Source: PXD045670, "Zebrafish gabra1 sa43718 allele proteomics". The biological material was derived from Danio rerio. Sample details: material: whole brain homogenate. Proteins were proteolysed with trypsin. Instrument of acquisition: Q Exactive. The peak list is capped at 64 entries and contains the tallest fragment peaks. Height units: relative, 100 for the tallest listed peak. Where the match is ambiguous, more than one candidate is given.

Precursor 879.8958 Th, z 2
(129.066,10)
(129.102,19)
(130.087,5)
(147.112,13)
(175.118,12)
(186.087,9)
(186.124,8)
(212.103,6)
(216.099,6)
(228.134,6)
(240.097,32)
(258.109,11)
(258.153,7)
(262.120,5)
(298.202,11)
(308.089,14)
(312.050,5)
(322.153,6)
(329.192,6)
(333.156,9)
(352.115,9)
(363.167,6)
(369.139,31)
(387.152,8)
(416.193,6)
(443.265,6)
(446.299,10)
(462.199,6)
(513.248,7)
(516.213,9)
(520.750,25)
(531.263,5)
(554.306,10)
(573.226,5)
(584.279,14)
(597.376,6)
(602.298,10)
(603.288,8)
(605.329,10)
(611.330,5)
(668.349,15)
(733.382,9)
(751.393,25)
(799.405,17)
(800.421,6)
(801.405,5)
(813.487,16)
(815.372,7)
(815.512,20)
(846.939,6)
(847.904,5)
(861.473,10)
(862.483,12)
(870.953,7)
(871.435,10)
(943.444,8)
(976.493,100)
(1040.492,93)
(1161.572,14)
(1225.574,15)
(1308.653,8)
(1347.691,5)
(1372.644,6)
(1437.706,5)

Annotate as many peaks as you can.
y11-CH4SO 976.493
y11 1040.492
b2-H2O 240.097
b3-H2O 369.139
y11++ 520.750
y13 1225.574
y7 668.349
y13-CH4SO 1161.572
y1 175.118
b2 258.109
y5 554.306
b4-H2O 516.213
internal FGQ 333.156
y10 943.444
y14-CH4SO 1308.653
b3 387.152
y3 329.192
internal QEFG 462.199
internal GGP 212.103
y14 1372.644
y6 611.330
b5-H2O 573.226
prec-CH4SO++ 847.904

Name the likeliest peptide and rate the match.
1. EQEFGQPGAM[Oxidation]GGPQGPR (prob. 0.99)

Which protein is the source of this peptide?
Uncharacterized protein isoform X1 (igf2bp2b, A0AC58J3M9), residues 7 to 23.

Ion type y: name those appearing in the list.
y1, y3, y5, y6, y7, y10, y11, y13 and y14.

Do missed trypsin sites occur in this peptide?
None.